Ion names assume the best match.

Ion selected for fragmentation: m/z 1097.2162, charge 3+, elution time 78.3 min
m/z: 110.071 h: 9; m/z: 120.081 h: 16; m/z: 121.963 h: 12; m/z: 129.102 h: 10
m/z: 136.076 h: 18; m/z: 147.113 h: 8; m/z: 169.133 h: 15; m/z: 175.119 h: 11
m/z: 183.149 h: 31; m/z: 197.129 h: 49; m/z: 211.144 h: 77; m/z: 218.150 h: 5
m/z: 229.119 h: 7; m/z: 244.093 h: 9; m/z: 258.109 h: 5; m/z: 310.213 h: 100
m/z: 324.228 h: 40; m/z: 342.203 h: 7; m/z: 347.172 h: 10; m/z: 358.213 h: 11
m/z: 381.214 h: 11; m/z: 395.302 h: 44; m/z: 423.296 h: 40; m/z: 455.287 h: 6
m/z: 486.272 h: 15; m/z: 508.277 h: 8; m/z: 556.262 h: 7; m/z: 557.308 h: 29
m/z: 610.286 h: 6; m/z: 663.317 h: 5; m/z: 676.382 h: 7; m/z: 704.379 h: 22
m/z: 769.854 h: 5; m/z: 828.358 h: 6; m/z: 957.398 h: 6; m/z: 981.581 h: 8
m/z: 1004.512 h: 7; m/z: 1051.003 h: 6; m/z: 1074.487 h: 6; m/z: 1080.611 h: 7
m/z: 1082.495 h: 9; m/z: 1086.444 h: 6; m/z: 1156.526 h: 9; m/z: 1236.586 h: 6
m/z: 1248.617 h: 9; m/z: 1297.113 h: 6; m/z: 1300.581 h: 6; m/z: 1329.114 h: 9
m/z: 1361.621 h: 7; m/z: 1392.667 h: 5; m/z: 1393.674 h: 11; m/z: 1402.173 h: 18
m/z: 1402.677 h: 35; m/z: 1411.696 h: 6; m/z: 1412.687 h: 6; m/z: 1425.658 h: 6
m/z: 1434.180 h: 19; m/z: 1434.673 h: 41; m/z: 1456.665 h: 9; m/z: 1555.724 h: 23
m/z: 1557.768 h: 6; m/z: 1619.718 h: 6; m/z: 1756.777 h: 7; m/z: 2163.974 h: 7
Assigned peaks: 110.071 (imm. H); 120.081 (imm. F); 129.102 (y1-H2O); 136.076 (imm. Y); 147.113 (y1); 169.133 (a2); 197.129 (b2); 218.150 (y2); 310.213 (b3); 324.228 (PLI internal); 347.172 (FQA internal); 358.213 (PIF internal); 381.214 (y3); 395.302 (a4); 423.296 (b4); 486.272 (PIFQ internal); 557.308 (PIFQA internal); 610.286 (y5); 704.379 (PIFQAF internal); 828.358 (y7); 957.398 (y8); 1082.495 (y18^2); 1086.444 (y9); 1297.113 (y22-CH4SO^2); 1300.581 (y11); 1329.114 (y22^2); 1392.667 (y13-CH4SO); 1402.173 (y24-CH4SO^2); 1402.677 (y24-CH4SO^2 iso1); 1425.658 (y24-NH3^2); 1434.180 (y24^2); 1434.673 (y24^2 iso1); 1456.665 (y13); 1555.724 (y14-CH4SO); 1619.718 (y14); 1756.777 (y15); 2163.974 (y18)
Shortlist:
  VPLIPIFQAFPFYHYGVTLEEAM[Oxidation]NDYAK | 99%
Molecular formula: C158H225N33O42S; Explained intensity: 70%; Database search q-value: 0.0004; Observed mass: 3288.627 Da; Order not shown by the fragments: V1-P2, P5-I6, F7-F10, P11-Y13, G16-V17, T18-L19, A22-M23, N24-D25

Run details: Enzymatic digestion was performed using trypsin. Mass spectrometer: Orbitrap Exploris 480. Fragmentation method: HCD.